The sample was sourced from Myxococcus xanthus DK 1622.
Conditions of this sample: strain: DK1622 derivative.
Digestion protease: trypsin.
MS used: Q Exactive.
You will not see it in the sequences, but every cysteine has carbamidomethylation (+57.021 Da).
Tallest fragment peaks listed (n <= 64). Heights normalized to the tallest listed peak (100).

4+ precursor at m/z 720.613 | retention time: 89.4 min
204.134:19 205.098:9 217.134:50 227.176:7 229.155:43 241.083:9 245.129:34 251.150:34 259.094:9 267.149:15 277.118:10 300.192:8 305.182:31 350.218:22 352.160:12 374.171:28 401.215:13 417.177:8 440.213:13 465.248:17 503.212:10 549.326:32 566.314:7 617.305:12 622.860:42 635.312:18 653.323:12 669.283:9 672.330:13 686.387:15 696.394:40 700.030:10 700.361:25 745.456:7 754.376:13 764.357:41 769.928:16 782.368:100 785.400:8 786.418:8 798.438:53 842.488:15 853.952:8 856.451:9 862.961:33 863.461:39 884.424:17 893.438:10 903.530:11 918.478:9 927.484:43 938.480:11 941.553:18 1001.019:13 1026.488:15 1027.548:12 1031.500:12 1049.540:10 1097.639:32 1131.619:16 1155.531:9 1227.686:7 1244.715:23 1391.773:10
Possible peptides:
  IHVDSTEPFEEGFFFGVVRPQGVTGK: near certain
PTMs: none; Calculated monoisotopic mass: 2878.4290 Da; Explained intensity: 80%; Bond coverage: 18 of 25; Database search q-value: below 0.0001; Taxon: Myxococcus xanthus; Order not shown by the fragments: I1-H2, S5-T6, G16-V17, P20-V23, G25-K26
Marked peaks: 204.134 [y2], 205.098 [internal-GF], 217.134 [internal-PF-28], 241.083 [internal-EE-18], 245.129 [internal-PF], 251.150 [b2], 259.094 [internal-EE], 277.118 [internal-FE], 305.182 [y3], 350.218 [b3], 352.160 [internal-HVD], 374.171 [internal-EPF], 440.213 [b8^2], 465.248 [b4], 503.212 [internal-EPFE], 549.326 [y11^2], 622.860 [y12^2], 635.312 [b6-18], 653.323 [b6], 686.387 [y7], 696.394 [y13^2], 700.030 [y19^3], 700.361 [y19^3+i], 754.376 [a7], 764.357 [b7-18], 769.928 [y14^2], 782.368 [b7], 798.438 [y15^2], 842.488 [y8], 853.952 [y16-18^2], 862.961 [y16^2], 863.461 [y16^2+i], 918.478 [y17-18^2], 927.484 [y17^2], 941.553 [y9], 1001.019 [y18^2], 1026.488 [b9], 1049.540 [y19^2], 1097.639 [y11], 1155.531 [b10], 1227.686 [y12-17], 1244.715 [y12], 1391.773 [y13]